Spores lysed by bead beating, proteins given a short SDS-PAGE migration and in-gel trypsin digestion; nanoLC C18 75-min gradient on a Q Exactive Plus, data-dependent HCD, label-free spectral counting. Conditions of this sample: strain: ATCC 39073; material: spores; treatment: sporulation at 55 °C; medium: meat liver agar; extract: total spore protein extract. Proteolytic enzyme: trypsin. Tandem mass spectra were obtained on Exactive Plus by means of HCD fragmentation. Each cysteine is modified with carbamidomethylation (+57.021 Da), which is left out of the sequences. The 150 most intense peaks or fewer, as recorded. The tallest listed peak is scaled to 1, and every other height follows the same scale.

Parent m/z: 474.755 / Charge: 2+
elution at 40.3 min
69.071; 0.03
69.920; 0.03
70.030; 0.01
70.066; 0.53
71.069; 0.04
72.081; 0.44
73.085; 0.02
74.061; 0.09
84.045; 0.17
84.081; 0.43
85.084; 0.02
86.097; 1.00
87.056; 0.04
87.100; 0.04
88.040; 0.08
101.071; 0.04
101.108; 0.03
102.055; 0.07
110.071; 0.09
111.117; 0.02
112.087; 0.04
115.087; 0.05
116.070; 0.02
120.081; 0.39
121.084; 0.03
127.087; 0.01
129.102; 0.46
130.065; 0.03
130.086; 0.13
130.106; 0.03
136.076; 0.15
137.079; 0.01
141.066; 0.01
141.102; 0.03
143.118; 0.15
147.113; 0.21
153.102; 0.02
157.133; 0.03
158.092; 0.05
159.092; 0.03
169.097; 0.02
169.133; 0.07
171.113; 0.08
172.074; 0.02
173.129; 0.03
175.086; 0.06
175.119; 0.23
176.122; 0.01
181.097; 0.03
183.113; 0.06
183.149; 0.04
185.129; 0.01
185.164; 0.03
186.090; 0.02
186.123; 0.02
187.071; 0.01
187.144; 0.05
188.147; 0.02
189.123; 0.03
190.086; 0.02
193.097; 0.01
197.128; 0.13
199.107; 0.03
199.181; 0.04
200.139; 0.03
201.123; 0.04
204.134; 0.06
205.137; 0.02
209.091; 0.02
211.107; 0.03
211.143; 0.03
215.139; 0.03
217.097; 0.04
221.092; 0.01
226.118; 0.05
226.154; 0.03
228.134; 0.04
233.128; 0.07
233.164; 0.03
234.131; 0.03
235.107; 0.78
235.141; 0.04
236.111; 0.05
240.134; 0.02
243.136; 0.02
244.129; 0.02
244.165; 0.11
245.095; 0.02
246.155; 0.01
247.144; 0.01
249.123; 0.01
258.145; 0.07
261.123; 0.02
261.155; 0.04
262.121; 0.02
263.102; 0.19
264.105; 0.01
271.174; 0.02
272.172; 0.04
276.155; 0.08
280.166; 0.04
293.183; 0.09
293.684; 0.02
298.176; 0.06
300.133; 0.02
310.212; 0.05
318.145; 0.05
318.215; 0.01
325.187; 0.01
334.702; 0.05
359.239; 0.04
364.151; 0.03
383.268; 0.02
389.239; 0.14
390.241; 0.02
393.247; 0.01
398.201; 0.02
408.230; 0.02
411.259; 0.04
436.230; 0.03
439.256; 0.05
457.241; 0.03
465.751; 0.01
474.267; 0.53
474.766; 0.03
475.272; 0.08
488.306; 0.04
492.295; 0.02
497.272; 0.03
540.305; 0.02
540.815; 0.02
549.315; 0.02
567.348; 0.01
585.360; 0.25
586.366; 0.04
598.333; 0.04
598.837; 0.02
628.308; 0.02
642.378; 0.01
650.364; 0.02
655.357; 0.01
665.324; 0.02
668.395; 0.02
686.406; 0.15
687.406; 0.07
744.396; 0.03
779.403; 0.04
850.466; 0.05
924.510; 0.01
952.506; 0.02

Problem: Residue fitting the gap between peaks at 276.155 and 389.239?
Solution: The spacing comes out at 113.084. That corresponds to leucine or isoleucine (L/I), residue mass 113.084.

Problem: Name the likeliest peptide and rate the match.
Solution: DFTPVIEK, probability 99%

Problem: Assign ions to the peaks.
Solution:
ion	m/z
imm. P	70.066
imm. P M+1	71.069
imm. V	72.081
imm. V M+1	73.085
imm. T	74.061
imm. E-H2O	84.045
imm. K-NH3	84.081
imm. K-NH3 M+1	85.084
imm. L/I	86.097
imm. L/I M+1	87.100
a1+	88.040
imm. K	101.108
imm. E	102.055
imm. F	120.081
imm. F M+1	121.084
y1-H2O+	129.102
y1-NH3+	130.086
y1-H2O+ M+1	130.106
y1+	147.113
internal PV-CO	169.133
internal TP-CO	171.113
internal TP-H2O	181.097
internal PV	197.128
internal TP	199.107
internal IE-CO	215.139
a2+	235.107
a2+ M+1	236.111
internal IE	243.136
b2-H2O+	245.095
internal FT	249.123
y2-H2O+	258.145
b2+	263.102
b2+ M+1	264.105
y2+	276.155
internal TPV-H2O	280.166
y5++	293.183
y5++ M+1	293.684
internal TPV	298.176
internal PVI	310.212
y6-H2O++	334.702
b3+	364.151
y3+	389.239
y3+ M+1	390.241
internal TPVI	411.259
internal PVIE	439.256
parent-H2O++	465.751
y4+	488.306
y5-H2O+	567.348
y5+	585.360
y5+ M+1	586.366
y6-H2O+	668.395
y6+	686.406
y6+ M+1	687.406

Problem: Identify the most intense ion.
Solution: mz=86.097; ion=imm. L/I; description=the immonium ion of leucine or isoleucine